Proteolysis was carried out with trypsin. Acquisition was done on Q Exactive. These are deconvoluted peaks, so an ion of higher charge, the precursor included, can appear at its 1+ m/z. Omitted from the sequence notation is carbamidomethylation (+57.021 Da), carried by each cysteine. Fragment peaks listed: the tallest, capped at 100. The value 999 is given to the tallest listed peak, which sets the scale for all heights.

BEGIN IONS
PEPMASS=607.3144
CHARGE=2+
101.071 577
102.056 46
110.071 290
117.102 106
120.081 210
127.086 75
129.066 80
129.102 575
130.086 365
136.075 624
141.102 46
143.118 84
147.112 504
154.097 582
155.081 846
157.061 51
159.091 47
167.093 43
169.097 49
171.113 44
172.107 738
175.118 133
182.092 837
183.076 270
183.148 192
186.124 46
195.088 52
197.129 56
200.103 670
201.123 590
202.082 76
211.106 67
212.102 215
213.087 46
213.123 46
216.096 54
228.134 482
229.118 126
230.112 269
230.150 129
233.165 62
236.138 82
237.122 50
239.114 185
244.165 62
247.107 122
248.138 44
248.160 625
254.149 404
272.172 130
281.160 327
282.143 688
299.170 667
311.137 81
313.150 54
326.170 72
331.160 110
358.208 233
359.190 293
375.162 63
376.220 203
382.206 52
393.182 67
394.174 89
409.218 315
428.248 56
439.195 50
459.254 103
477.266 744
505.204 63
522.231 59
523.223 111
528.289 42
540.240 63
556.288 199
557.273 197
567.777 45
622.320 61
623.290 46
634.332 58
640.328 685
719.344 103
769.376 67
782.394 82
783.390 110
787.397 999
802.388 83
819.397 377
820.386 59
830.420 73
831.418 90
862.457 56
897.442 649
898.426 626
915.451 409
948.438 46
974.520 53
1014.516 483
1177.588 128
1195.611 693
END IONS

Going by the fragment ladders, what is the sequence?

For precursor m/z 607.3144 and charge 2+: neutral mass 1212.614 Da.

y series, read from the C-terminus, starting from water plus a proton (19.018):
y1 147.112: +128.094 = K
y2 248.160: +101.048 = T
y3 376.220: +128.060 = Q
y4 477.266: +101.046 = T
y5 640.328: +163.062 = Y
y6 787.397: +147.069 = F
y7 915.451: +128.054 = Q
y8 1014.516: +99.065 = V
Remainder from the last y ion to MH+: 199.11 = a gap consistent with A + Q

The b-ion series, read from the N-terminus, with a start of 1.007 (one proton):
b2 200.103: +199.096 = a gap consistent with A + Q
b3 299.170: +99.067 = V

That gives <gap 199.096>VQFYTQTK; these steps do not settle the rest.

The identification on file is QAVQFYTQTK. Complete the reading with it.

199.096 = QA (calculated 199.096)
Calculated mass 1212.614 Da; observed 1212.614 Da.

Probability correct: 99%
Identified fragments:
mz,ion
147.11,y1
248.16,y2
376.22,y3
477.27,y4
640.33,y5
787.40,y6
915.45,y7
1014.52,y8
200.10,b2
299.17,b3
129.10,y1-H2O
130.09,y1-NH3
230.15,y2-H2O
358.21,y3-H2O
359.19,y3-NH3
459.25,y4-H2O
622.32,y5-H2O
897.44,y7-H2O
898.43,y7-NH3
182.09,b2-H2O
183.08,b2-NH3
281.16,b3-H2O
282.14,b3-NH3
409.22,b4-H2O
556.29,b5-H2O
557.27,b5-NH3
719.34,b6-H2O
101.07,a1
172.11,a2
143.12,int. AV-CO
171.11,int. AV
212.10,int. TQ-H2O
228.13,int. VQ
230.11,int. TQ
311.14,int. FY
313.15,int. TQT-H2O
331.16,int. TQT
439.20,int. QFY
540.24,int. QFYT
120.08,imm(F)
136.08,imm(Y)